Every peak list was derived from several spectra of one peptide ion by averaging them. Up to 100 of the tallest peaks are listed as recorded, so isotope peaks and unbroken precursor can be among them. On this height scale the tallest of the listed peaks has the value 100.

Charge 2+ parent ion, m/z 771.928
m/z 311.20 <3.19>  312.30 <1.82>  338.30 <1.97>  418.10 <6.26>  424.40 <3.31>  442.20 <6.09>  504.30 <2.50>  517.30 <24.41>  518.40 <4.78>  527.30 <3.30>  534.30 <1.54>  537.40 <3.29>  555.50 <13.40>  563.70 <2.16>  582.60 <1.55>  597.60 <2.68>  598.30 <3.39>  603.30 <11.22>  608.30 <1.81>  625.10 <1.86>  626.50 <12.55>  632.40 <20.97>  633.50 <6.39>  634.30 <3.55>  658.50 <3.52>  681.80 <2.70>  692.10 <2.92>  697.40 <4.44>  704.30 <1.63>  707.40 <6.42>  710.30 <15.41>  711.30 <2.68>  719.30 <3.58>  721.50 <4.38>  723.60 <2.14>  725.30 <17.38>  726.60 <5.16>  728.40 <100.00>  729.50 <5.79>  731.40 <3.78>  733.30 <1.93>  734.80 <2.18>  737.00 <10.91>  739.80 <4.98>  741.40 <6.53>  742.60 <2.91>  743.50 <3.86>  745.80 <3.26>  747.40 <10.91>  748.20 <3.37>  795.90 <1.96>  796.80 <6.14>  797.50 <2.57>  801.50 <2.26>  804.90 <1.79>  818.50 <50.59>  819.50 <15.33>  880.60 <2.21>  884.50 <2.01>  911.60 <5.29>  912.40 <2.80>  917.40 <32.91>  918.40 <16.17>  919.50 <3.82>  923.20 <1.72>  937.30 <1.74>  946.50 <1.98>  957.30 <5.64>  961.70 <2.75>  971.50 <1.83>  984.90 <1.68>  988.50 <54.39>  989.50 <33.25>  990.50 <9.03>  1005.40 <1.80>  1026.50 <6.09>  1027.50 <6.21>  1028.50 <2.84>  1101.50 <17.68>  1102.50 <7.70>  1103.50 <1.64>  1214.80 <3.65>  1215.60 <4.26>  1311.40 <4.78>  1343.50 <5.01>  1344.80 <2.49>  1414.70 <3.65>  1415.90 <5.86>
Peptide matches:
1. KAELIAVADDVSVGR | very high, 99%
Mods: none
Formula: C66H115N19O23
Theoretical neutral mass: 1541.8413 Da
Matched intensity: 55%
Cleavages seen: 10 of 14
From protein: Dihydroxyacetone kinase 1 (dak1, O13902)
Peak annotations: b(3)-H2O (311.20), y(4) (418.10), b(4)-H2O (424.40), b(4) (442.20), y(5) (517.30), y(5) iso1 (518.40), a(5) (527.30), b(5)-H2O (537.40), b(5) (555.50), b(6) (626.50), y(6) (632.40), y(6) iso1 (633.50), b(7)-H2O (707.40), b(7) (725.30), y(7) (747.40), y(8) (818.50), y(8) iso1 (819.50), b(9) (911.60), b(9) iso1 (912.40), y(9) (917.40), y(9) iso1 (918.40), y(10) (988.50), y(10) iso1 (989.50), b(10) (1026.50), y(11) (1101.50), y(11) iso1 (1102.50), y(12) (1214.80), y(14) (1414.70)

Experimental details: Source species: Schizosaccharomyces pombe. Tandem mass spectra were obtained by CID. Expect fragment mass errors of up to 0.5 m/z.